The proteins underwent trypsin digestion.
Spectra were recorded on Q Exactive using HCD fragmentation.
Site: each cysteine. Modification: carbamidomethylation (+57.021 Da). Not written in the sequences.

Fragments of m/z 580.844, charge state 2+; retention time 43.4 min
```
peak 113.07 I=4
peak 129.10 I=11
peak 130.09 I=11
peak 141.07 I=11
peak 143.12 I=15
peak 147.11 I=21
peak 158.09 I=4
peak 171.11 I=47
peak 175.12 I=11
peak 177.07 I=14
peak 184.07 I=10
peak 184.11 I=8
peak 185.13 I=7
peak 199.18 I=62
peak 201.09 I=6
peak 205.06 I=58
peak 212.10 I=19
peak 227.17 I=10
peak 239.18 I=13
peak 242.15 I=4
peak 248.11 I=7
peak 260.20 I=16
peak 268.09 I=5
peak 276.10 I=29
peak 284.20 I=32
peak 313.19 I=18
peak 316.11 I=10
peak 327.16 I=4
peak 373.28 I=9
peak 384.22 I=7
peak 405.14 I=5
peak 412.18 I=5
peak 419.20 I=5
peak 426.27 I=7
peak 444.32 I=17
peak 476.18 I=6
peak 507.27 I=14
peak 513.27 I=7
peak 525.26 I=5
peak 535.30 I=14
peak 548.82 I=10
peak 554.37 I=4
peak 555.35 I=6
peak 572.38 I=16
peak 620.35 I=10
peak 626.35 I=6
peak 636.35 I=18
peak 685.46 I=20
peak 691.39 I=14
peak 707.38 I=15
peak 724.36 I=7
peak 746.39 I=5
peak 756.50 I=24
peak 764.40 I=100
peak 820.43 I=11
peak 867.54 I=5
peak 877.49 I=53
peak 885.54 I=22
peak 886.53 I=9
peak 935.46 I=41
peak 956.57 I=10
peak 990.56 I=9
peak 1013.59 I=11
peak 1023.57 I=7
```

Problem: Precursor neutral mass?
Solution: With 1.00728 as the proton mass, (m/z − 1.00728) × 2 = 1159.673 Da.

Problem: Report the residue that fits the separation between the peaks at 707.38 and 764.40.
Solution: The step is 57.02; glycine (G) has residue mass 57.02 and matches it.

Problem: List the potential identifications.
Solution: VAIIGATGFVGR, 0.99

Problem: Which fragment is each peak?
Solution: y1 175.12, y5 535.30, y6 636.35, y7 707.38, y8 764.40, y9 877.49, y10 990.56, b2 171.11, b3 284.20, y1-NH3 158.09, y8-H2O 746.39, a2 143.12, int(IGA) 242.15

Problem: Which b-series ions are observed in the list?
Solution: b2 and b3.

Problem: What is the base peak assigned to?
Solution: m/z 764.40 is due to y8, that is, the last 8 residues (GATGFVGR), charge 1+.

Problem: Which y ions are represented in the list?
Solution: y1, y5, y6, y7, y8, y9 and y10.

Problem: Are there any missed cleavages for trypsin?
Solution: No missed sites.